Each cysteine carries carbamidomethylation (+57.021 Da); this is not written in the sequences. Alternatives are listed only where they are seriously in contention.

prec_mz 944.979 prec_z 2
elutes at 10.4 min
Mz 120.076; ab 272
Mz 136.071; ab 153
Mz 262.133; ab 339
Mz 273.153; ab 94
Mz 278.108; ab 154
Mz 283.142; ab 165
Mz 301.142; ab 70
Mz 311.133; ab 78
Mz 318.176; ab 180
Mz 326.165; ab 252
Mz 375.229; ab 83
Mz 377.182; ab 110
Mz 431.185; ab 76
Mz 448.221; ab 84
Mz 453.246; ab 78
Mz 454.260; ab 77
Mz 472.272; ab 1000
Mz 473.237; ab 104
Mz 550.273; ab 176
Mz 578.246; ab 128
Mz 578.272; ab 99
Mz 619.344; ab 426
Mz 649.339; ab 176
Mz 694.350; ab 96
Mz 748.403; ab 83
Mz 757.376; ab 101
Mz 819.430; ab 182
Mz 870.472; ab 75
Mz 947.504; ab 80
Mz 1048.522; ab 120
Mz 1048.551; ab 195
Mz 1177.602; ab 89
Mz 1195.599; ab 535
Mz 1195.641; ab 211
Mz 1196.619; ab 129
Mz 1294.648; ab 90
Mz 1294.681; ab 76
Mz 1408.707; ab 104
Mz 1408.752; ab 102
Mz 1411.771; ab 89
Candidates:
1. LGFYNVFTQAEFPLDK 0.99
PTMs: none
Formula: C91H129N19O25
Calculated mass: 1887.9407 Da
Residues the ladder does not order: L1-F3, T8-Q9, A10-E11, L14-K16
Labelled peaks: [(375.229, "y(3) +LDK"), (472.272, "y(4) +P"), (619.344, "y(5) +F"), (819.430, "y(7) +AE"), (1048.522, "y(9) +TQ"), (1195.599, "y(10) +F"), (1294.681, "y(11) +V"), (1408.707, "y(12) +N"), (318.176, "b(3) +LGF"), (694.350, "b(6) +YNV"), (454.260, "y(4)-H2O"), (1177.602, "y(10)-H2O"), (578.272, "b(5)-NH3"), (377.182, "internal-YNV"), (448.221, "internal-FTQA"), (473.237, "internal-FPLD")]

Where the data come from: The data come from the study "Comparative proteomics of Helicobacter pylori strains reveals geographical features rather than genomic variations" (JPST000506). Sample details: organism: Helicobacter pylori. The proteins underwent trypsin digestion.